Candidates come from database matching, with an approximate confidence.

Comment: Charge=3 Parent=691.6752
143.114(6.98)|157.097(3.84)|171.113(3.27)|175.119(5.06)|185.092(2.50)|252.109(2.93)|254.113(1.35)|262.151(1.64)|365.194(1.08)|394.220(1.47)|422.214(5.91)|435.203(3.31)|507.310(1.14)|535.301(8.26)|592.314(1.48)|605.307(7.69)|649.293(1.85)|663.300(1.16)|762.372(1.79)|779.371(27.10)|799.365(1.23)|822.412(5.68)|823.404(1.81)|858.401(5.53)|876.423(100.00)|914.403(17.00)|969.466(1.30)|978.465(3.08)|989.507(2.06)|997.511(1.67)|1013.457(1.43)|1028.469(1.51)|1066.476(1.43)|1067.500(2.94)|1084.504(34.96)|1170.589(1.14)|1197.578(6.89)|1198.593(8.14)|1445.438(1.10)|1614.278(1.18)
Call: AVGGHIGTEFDLPSSGIMER
How sure: 0.98
Modifications: none
Chemical formula: C89H141N25O30S
Monoisotopic mass: 2071.9997 Da
Matched intensity: 77%
Cleavages seen: 11 of 19
Measured neutral mass: 2072.004 Da
Ion assignments: 175.119 y(1), 435.203 y(3), 605.307 y(5), 779.371 y(7), 876.423 y(8), 989.507 y(9), 171.113 b(2), 422.214 b(5), 535.301 b(6), 592.314 b(7), 822.412 b(9), 1084.504 b(11), 1197.578 b(12), 394.220 a(5), 157.097 int. VG, 185.092 int. PS, 252.109 int. GGH, 365.194 int. GGHI

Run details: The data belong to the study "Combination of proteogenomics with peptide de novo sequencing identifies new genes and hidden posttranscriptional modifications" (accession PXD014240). The biological material was derived from Sordaria macrospora. Digestion: trypsin.